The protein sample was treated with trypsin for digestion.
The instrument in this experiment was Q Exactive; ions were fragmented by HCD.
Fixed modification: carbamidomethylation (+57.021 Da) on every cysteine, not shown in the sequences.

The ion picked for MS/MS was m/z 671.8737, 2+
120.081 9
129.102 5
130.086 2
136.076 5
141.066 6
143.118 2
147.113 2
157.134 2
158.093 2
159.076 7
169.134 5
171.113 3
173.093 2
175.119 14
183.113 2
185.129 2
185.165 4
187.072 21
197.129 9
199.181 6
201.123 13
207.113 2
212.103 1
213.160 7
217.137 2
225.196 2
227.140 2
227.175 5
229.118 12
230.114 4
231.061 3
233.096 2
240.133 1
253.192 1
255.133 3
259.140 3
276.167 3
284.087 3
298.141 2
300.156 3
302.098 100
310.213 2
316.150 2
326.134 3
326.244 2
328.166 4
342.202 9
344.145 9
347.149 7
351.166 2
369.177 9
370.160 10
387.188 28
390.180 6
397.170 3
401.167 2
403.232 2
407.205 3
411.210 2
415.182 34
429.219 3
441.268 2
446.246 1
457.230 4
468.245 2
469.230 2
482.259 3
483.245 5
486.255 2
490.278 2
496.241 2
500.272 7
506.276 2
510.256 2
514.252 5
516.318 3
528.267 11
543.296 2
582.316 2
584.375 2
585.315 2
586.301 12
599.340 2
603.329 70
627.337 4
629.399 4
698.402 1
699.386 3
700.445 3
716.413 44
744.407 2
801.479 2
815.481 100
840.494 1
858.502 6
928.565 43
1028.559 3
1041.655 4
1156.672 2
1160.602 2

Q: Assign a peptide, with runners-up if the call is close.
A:
1. ADDLIVIPVMTR [almost certain]

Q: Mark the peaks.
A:
175.119: y1
276.167: y2
407.205: y3
506.276: y4
603.329: y5
716.413: y6
815.481: y7
928.565: y8
1041.655: y9
1156.672: y10
187.072: b2
302.098: b3
415.182: b4
528.267: b5
627.337: b6
158.093: y1-17
259.140: y2-17
390.180: y3-17
585.315: y5-18
586.301: y5-17
698.402: y6-18
699.386: y6-17
284.087: b3-18
397.170: b4-18
510.256: b5-18
159.076: a2
387.188: a4
500.272: a5
599.340: a6
169.134: int. PV-28
185.165: int. IV-28
197.129: int. PV
199.181: int. LI-28
201.123: int. DL-28
213.160: int. IV
227.175: int. LI
229.118: int. DL
231.061: int. DD
233.096: int. MT
310.213: int. VIP
326.244: int. LIV
342.202: int. DLI
344.145: int. DDL
429.219: int. PVMT
441.268: int. DLIV
457.230: int. DDLI

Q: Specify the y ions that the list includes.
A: y1, y2, y3, y4, y5, y6, y7, y8, y9 and y10.

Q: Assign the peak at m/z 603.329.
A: m/z 603.329 corresponds to y5, i.e. the last 5 residues (PVMTR), charge 1+.

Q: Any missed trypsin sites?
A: Zero.

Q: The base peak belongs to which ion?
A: The ion at m/z 302.098 is b3, corresponding to the first 3 residues (ADD), charge 1+.